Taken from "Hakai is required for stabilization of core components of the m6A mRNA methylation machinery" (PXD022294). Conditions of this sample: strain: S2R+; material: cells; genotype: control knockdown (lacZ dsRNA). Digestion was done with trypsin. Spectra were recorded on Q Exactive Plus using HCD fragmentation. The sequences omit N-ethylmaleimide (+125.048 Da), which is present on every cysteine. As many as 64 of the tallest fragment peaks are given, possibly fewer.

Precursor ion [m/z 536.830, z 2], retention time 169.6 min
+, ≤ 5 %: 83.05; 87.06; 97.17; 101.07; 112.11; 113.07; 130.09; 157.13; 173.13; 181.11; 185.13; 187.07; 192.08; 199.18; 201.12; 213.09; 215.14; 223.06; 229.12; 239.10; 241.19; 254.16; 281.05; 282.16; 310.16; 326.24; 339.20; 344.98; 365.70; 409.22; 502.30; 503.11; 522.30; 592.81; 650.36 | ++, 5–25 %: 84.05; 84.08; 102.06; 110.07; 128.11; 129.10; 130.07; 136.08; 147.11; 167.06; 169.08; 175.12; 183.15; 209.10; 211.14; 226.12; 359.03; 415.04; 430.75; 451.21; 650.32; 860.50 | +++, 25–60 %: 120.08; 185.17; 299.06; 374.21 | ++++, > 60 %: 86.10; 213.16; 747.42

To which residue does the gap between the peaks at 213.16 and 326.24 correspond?
The step is 113.08; leucine or isoleucine (L/I) has residue mass 113.08 and matches it.

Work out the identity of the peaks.
* 175.12 = y1
* 409.22 = y3
* 522.30 = y4
* 650.36 = y5
* 747.42 = y6
* 374.21 = y6^2
* 860.50 = y7
* 430.75 = y7^2
* 213.16 = b2
* 326.24 = b3
* 365.70 = y6-NH3^2
* 185.17 = a2
* 183.15 = IP-CO internal
* 211.14 = IP internal
* 226.12 = PQ internal
* 339.20 = IPQ internal
* 84.05 = imm Q-NH3
* 86.10 = imm L/I
* 101.07 = imm Q
* 120.08 = imm F

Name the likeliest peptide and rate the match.
VIIPQLFSR
Conf.: confident, 99%

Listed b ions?
b2 and b3.

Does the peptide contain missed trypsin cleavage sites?
There are none.

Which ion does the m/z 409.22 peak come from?
That peak, m/z 409.22, is y3: the last 3 residues (FSR), charge 1+.